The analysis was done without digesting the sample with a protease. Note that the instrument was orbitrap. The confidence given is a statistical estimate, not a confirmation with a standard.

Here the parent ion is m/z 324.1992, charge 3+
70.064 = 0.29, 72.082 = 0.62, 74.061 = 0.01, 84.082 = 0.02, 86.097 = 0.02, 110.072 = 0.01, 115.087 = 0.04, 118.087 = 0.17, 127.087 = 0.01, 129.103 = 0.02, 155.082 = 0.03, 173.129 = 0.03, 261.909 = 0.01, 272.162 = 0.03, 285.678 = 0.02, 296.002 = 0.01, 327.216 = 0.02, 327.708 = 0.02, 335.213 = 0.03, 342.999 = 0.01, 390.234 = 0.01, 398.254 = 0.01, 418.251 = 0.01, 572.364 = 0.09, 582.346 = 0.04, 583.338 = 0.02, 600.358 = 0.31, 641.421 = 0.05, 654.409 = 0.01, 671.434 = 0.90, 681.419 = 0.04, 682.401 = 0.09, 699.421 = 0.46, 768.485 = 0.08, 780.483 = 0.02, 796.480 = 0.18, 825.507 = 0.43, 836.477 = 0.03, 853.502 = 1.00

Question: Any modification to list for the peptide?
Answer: None.

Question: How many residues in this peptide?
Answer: It has 9 residues.

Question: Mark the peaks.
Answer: 118.087 y1; 272.162 y3; 600.358 b5; 699.421 b6; 796.480 b7; 853.502 b8; 127.087 b2-NH3++; 582.346 b5-H2O; 583.338 b5-NH3; 681.419 b6-H2O; 682.401 b6-NH3; 390.234 b7-NH3++; 836.477 b8-NH3; 418.251 b8-H2O++; 572.364 a5; 671.434 a6; 768.485 a7; 825.507 a8; 155.082 internal PG; 70.064 P immonium; 72.082 V immonium; 86.097 L/I immonium

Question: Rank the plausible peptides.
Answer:
#1 RLRSSVPGV [95%]

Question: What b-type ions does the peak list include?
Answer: b5, b6, b7 and b8.

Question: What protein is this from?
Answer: Vimentin (VIM, P08670), residues 69 to 77.

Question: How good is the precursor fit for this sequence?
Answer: theoretical_mz=324.1979; error=+3.9 ppm.